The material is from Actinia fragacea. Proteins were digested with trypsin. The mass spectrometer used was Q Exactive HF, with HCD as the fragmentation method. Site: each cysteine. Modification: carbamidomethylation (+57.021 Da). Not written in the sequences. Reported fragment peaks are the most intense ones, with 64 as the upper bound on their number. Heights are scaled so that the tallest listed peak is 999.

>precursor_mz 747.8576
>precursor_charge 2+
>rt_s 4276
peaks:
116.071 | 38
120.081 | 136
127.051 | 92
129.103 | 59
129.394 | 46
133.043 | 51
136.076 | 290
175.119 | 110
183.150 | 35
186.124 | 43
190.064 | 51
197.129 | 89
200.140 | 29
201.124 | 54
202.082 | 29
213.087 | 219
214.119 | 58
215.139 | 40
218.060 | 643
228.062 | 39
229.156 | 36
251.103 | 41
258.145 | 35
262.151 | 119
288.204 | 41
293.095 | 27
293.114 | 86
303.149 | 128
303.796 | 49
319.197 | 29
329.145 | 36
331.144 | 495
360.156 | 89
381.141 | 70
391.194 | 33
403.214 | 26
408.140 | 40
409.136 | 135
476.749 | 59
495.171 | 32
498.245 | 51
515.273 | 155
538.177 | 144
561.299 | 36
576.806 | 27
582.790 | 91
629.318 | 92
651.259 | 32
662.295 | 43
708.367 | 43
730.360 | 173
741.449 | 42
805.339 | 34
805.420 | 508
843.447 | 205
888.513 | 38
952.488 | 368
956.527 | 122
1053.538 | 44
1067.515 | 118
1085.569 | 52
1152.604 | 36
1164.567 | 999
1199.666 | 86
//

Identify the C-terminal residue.
Arginine, symbol R.

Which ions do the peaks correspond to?
175.119	y1 +R
262.151	y2 +S
391.194	y3 +E
561.299	y5 +GL
708.367	y6 +F
805.420	y7 +P
403.214	y7++
952.488	y8 +F
476.749	y8++
1067.515	y9 +D
1164.567	y10 +P
582.790	y10++
218.060	b2 +CG
331.144	b3 +L
133.043	a1
190.064	a2
303.149	a3
213.087	int PD
360.156	int PDF
120.081	F immonium

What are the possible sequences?
CGLPDFPFGLESR (very high, 99%)